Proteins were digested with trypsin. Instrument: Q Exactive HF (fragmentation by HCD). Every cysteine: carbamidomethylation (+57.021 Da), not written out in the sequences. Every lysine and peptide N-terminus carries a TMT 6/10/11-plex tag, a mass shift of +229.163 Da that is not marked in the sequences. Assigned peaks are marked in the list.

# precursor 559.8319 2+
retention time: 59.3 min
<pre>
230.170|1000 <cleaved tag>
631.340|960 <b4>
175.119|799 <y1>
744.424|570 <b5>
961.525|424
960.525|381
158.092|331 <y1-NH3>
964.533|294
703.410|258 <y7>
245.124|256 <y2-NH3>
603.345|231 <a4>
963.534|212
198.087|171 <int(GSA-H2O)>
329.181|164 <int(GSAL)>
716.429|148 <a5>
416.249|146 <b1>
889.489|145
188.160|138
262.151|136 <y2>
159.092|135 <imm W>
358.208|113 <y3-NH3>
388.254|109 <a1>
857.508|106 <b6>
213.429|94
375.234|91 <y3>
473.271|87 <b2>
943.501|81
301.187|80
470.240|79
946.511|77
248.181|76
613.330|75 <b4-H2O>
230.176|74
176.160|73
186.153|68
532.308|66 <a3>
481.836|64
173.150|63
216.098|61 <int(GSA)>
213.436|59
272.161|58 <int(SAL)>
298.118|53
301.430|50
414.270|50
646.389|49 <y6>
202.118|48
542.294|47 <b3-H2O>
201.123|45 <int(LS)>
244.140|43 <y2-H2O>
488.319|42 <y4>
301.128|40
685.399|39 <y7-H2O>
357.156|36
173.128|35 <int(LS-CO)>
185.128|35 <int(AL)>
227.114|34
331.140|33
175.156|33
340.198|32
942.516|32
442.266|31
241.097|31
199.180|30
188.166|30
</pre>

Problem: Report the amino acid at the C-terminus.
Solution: R = arginine.

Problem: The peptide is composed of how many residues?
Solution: 8 amino acid residues.

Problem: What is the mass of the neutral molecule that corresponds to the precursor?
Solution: Evaluating 2 × (m/z − 1.00728) gives 1117.649 Da.

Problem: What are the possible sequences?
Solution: WGSALLSR
How sure: confident